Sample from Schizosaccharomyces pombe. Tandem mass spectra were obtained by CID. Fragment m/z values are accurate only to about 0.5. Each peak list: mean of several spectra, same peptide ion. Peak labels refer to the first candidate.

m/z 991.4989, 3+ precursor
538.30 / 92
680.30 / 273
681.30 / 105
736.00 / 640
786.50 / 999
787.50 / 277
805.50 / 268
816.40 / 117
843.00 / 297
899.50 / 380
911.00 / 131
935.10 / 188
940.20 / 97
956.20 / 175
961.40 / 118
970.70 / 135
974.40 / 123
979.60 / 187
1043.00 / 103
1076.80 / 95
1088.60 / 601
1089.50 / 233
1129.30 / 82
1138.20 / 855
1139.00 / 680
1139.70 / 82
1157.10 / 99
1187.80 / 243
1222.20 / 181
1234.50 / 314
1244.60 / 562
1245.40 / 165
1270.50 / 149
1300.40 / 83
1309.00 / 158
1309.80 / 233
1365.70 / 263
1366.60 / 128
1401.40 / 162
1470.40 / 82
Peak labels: 538.30 = y4, 736.00 = y12++, 786.50 = y13++, 843.00 = y14++, 899.50 = y15++, 935.10 = y16++, 1088.60 = y18++, 1138.20 = y19++, 1187.80 = y20++, 1244.60 = y21++, 1309.00 = y22++, 1365.70 = y23++, 911.00 = y23+++, 1129.30 = y19-H2O++, 680.30 = b6-H2O, 681.30 = b6-H2O iso1
Match: EILENVVC[Carbamidomethyl]FALLTPYDNEQADLLHR (99%)
Monoisotopic mass: 2971.4750 Da; Intensity explained: 58%; Bond coverage: 12 of 24; Order not fixed by the main ion series: E1-I2, C8-F9, P14-D21, L22-R25